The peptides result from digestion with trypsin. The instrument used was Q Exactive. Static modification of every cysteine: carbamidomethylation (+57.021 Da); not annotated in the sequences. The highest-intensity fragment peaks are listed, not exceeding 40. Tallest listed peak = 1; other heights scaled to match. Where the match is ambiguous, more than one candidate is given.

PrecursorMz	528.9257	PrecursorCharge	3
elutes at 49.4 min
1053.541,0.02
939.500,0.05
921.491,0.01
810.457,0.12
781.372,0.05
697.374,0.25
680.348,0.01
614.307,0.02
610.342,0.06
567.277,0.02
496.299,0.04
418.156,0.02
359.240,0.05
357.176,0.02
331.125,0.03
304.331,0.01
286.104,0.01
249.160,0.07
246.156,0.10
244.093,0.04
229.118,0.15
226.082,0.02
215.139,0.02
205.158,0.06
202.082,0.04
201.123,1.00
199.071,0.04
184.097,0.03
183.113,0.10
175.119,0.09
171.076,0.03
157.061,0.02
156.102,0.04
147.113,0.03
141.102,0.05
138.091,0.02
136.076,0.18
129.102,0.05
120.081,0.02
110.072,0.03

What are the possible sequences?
{"DLESSNELSNHLAR": 0.99}

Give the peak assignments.
175.119: y1 +R
246.156: y2 +A
359.240: y3 +L
496.299: y4 +H
610.342: y5 +N
697.374: y6 +S
810.457: y7 +L
939.500: y8 +E
1053.541: y9 +N
614.307: y11++ +SS
229.118: b2 +DL
680.348: y6-NH3
921.491: y8-H2O
201.123: a2
202.082: internal-SN
226.082: internal-NE-H2O
244.093: internal-NE
331.125: internal-SNE
357.176: internal-NEL
418.156: internal-ESSN
110.072: imm(H)